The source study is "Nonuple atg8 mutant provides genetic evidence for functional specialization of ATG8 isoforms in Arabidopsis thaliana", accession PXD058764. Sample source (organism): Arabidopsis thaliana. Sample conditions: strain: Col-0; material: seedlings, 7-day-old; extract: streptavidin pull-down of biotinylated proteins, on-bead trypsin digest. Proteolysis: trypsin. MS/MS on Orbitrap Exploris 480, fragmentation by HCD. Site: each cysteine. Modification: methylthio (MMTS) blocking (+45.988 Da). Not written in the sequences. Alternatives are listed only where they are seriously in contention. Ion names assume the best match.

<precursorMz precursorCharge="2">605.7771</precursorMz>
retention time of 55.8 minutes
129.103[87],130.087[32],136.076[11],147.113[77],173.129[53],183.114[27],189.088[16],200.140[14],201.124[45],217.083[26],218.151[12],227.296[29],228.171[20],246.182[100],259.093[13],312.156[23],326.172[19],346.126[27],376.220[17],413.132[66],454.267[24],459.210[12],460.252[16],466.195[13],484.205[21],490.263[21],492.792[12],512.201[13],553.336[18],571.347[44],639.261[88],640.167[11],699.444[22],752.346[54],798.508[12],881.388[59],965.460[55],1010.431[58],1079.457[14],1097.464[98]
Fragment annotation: 147.11 y1 +K | 218.15 y2 +A | 376.22 y4 +SA | 490.26 y5 +N | 639.26 y6 +C | 752.35 y7 +I | 881.39 y8 +E | 1010.43 y9 +E | 1097.46 y10 +S | 201.12 b2 +IS | 459.21 b4 +EE | 129.10 y1-18 | 130.09 y1-17 | 200.14 y2-18 | 1079.46 y10-18 | 183.11 b2-18 | 312.16 b3-18 | 173.13 a2 | 189.09 internal-SE-28 | 217.08 internal-SE | 259.09 internal-EE | 346.13 internal-SEE
Leading candidate: ISEEICNSAAK (confidence 99%)
Modifications: only the fixed ones
Elemental formula: C48H83N13O19S2
Calculated mass: 1209.5370 Da
Mass error: +2.2 ppm
Intensity explained: 63%
Observed mass: 1209.540 Da